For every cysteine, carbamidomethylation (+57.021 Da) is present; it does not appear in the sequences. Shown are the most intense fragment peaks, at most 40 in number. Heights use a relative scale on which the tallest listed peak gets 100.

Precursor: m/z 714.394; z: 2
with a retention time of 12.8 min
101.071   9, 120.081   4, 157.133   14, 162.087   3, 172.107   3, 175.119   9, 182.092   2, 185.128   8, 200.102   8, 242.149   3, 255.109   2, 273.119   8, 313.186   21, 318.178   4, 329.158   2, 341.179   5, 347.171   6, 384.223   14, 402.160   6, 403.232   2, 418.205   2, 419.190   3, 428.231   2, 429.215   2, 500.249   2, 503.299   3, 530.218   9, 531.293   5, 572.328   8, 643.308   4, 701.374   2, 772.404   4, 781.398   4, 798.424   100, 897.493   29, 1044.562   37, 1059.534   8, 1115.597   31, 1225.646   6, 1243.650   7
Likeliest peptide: AIQAFVPEIFHR (prob. 99%)
Mods: none | Molecular formula: C68H102N18O16 | Monoisotopic mass: 1426.7721 Da | Bond coverage: 8 of 11 | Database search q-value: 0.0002 | Neutral mass: 1426.773 Da
Identified fragments: 798.424 is y6, 1044.562 is y8, 1115.597 is y9, 897.493 is y7, 313.186 is b3, 157.133 is a2, 384.223 is b4, 175.119 is y1, 101.071 is immonium Q, 572.328 is y4, 200.102 is int. QA, 185.128 is b2, 1243.650 is y10, 347.171 is int. QAF, 1225.646 is y10-H2O, 531.293 is b5, 120.081 is immonium F, 781.398 is y6-NH3, 318.178 is int. AFV, 503.299 is a5, 242.149 is int. IQ, 172.107 is int. QA-CO, 701.374 is y5

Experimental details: The protease here was trypsin. Which instrument? Orbitrap Fusion Lumos.